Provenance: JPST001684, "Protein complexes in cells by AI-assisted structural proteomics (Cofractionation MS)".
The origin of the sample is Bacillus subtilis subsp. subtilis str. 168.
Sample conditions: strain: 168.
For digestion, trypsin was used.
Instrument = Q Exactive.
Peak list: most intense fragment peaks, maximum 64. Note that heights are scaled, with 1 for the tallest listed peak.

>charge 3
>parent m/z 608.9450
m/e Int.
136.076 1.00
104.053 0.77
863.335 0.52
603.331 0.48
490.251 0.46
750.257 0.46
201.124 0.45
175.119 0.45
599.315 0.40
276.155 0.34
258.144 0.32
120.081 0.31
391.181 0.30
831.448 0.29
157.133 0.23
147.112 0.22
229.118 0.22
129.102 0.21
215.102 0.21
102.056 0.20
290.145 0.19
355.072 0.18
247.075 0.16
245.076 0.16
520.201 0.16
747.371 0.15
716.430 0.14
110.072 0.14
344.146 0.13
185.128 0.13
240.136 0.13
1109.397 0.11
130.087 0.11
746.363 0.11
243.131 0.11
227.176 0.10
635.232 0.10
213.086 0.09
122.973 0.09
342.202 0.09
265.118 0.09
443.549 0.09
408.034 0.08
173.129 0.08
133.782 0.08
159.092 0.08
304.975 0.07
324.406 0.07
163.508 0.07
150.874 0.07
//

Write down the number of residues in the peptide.
It has 16 residues.

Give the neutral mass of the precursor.
1823.813 Da [(m/z − 1.00728) × 3].

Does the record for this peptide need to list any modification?
Negative.

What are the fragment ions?
E immonium (102.056); M immonium (104.053); y1-H2O (129.102); y1-NH3 (130.087); Y immonium (136.076); y1 (147.112); internal-DI-CO (201.124); b2 (213.086); internal-VD (215.102); internal-IL (227.176); internal-DI (229.118); internal-DE (245.076); internal-MD (247.075); y2-H2O (258.144); y2 (276.155); internal-DIL (342.202); internal-DDI (344.146); y3 (391.181); y4 (490.251); b5 (520.201); y5 (603.331); b6 (635.232); y6 (716.430); b7 (750.257); y7 (831.448); b8 (863.335); b10 (1109.397)

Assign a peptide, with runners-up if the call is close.
DPGSYDDIMDILVDEK, 0.99

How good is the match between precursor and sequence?
We calculate m/z 608.9451, so the error is -0.2 ppm.

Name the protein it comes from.
Putative RNase YutE (yutE, O32126), residues 64 to 79.

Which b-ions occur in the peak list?
b2, b5, b6, b7, b8 and b10.